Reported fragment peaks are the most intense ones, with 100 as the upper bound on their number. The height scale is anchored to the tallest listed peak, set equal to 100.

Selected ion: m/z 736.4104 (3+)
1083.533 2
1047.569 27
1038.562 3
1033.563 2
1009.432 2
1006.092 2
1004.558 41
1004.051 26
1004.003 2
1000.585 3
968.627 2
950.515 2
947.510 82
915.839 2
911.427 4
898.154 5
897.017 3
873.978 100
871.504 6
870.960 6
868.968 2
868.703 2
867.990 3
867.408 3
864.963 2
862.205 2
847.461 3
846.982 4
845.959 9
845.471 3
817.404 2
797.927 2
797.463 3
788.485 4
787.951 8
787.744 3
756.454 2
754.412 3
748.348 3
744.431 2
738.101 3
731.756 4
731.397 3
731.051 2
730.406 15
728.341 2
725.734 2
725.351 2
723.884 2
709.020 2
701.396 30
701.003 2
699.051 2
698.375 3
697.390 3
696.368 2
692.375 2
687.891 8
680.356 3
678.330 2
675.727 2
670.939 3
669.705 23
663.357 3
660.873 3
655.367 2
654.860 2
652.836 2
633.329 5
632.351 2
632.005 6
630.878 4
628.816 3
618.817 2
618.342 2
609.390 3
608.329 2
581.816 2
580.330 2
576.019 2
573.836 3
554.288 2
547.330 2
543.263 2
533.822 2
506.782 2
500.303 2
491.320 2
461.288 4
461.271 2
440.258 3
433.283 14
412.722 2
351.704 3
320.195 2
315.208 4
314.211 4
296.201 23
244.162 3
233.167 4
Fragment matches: 244.162 -> y2 +PK; 315.208 -> y3 +A; 701.396 -> y7; 871.504 -> y9 +GI; 500.303 -> y10 2+ +K; 573.836 -> y11 2+ +F; 687.891 -> y13 2+ +DI; 744.431 -> y14 2+ +I; 787.951 -> y15 2+ +S; 845.471 -> y16 2+ +D; 873.978 -> y17 2+ +G; 947.510 -> y18 2+ +F; 632.005 -> y18 3+; 1004.051 -> y19 2+ +L; 669.705 -> y19 3+; 1047.569 -> y20 2+ +S; 314.211 -> b3 +LSL; 461.271 -> b4 +F; 633.329 -> b6 +GD; 440.258 -> y5-NH3; 797.463 -> y8-NH3; 864.963 -> y17-H2O 2+; 1038.562 -> y20-H2O 2+; 296.201 -> b3-H2O; 433.283 -> a4; 730.406 -> p-H2O 3+; 1004.558 -> y19 2+ iso1
Plausible peptides:
#1 LSLFGDSIDIFKGIPFAAAPK: secure
Calculated mass: 2206.2038 Da
Intensity explained: 70%
Species: Bos taurus
Residues whose order the peaks leave open: D9-I10, G13-I14, P15-A18, P20-K21

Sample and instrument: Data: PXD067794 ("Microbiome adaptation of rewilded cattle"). Species sampled: Bos taurus. Recorded for this sample: material: feces; setting: rewilded free-ranging herd, forest and coastal foraging; extract: microbial cell protein, in-gel tryptic digest. The protease used was trypsin. Measurements were performed with timsTOF Pro as the instrument.